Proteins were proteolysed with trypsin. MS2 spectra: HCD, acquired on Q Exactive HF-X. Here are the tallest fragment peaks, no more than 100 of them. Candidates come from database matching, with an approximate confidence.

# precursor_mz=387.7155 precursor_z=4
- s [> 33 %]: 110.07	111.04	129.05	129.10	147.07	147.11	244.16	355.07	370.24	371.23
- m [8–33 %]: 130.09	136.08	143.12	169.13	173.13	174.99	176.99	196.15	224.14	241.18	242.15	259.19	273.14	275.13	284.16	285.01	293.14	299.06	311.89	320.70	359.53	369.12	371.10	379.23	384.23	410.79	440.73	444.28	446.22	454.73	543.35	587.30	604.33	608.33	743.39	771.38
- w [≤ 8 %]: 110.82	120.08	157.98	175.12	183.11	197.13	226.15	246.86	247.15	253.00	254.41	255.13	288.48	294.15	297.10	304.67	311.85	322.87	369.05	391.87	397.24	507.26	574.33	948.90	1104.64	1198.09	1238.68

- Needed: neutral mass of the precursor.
  The expression (m/z − 1.00728) × 4 evaluates to 1546.833 Da.

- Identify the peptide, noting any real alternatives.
  RLNHSYHPVSLPK [0.99]

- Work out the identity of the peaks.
  y1 (147.11), y2 (244.16), y4 (444.28), y5 (543.35), y6++ (320.70), b3 (384.23), b5 (608.33), b5++ (304.67), b6 (771.38), b7++ (454.73), y1-H2O (129.10), y1-NH3 (130.09), y2-H2O (226.15), b7-NH3++ (446.22), b10-H2O++ (587.30), a6 (743.39), internal PVS (284.16), internal PVSL (397.24), imm H (110.07), imm Y (136.08)

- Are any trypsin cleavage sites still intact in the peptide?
  Missed sites: 1, after R1.

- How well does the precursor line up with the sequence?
  m/z calculated: 387.7165. Resulting error: -2.5 ppm.

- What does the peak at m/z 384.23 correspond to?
  That's b3 at m/z 384.23, in other words the first 3 residues (RLN), charge 1+.